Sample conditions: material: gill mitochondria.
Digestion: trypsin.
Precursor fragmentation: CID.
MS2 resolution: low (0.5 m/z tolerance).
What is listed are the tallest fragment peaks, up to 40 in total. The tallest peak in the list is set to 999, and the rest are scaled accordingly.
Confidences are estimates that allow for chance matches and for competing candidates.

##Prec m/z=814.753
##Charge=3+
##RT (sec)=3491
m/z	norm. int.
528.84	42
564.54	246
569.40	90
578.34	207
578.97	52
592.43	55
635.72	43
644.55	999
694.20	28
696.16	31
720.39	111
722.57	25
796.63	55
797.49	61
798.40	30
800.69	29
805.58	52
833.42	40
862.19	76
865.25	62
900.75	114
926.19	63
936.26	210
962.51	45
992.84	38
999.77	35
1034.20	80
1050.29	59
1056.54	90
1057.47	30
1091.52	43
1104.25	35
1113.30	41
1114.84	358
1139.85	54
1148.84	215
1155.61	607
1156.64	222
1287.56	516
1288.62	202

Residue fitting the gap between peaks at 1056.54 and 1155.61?
Here the gap is 99.07, a match for valine (V) with its residue mass of 99.07.

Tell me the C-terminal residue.
Lysine [K].

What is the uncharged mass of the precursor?
First m/z − 1.00728, then × 3: 2441.237 Da.

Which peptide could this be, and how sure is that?
TIEDIAAERGVPVEEIQDTSAAK [99%]

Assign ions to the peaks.
592.43 y6+; 720.39 y7+; 833.42 y8+; 962.51 y9+; 1091.52 y10+; 1287.56 y12+; 644.55 y12++; 722.57 y14++; 800.69 y15++; 900.75 y17++; 936.26 y18++; 1050.29 y20++; 1114.84 y21++; 1056.54 b10+; 528.84 b10++; 1155.61 b11+; 578.34 b11++; 805.58 b15++; 862.19 b16++; 926.19 b17++; 1034.20 b19++; 1113.30 b21++; 1148.84 b22++; 569.40 b11-H2O++; 1057.47 b10+ isotope; 1156.64 b11+ isotope; 1288.62 y12+ isotope